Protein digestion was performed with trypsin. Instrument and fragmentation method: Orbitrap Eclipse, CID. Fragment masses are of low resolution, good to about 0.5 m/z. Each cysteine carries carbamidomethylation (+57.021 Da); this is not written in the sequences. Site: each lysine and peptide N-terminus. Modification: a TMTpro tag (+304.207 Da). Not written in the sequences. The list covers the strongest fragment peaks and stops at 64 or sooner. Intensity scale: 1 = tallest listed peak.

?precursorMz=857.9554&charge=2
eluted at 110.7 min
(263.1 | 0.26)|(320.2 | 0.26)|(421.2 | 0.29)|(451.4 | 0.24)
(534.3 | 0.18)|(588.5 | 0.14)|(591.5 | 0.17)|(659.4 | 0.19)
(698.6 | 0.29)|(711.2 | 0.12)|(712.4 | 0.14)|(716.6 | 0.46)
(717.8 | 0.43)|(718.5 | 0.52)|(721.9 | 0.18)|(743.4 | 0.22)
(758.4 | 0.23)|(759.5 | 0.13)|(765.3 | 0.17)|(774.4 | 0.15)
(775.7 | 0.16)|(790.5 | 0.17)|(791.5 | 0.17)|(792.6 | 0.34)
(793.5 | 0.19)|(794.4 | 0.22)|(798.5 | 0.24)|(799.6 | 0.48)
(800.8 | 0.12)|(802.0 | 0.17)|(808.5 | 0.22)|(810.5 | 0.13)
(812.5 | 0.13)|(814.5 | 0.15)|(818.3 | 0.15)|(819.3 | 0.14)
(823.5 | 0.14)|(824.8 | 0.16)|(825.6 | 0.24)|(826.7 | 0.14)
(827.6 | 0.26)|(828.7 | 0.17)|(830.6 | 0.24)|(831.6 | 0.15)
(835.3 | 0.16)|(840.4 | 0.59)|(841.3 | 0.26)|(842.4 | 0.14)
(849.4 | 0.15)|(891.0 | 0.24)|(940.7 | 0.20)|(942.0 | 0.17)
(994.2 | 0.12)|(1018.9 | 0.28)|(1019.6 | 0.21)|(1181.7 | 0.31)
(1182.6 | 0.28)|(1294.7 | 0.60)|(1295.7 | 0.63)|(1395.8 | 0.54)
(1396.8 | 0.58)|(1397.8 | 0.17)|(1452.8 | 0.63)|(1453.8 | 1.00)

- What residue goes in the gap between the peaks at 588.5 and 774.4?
  That is a gap of 185.9, so it matches tryptophan (W) (residue mass 186.1).

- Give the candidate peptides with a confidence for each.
  AIVWDEYLTGPF
Confidence: 99%

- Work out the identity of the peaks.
  1452.8 b10; 1294.7 b8; 1396.8 b9 isotope; 1395.8 b9; 1181.7 b7; 421.2 y4; 1182.6 b7 isotope; 263.1 y2; 320.2 y3; 534.3 y5; 774.4 b4; 588.5 b3

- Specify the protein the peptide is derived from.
  Vacuolar protein sorting-associated protein 33A (VPS33A, Q96AX1), residues 35 to 46.

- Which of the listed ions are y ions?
  y2, y3, y4 and y5.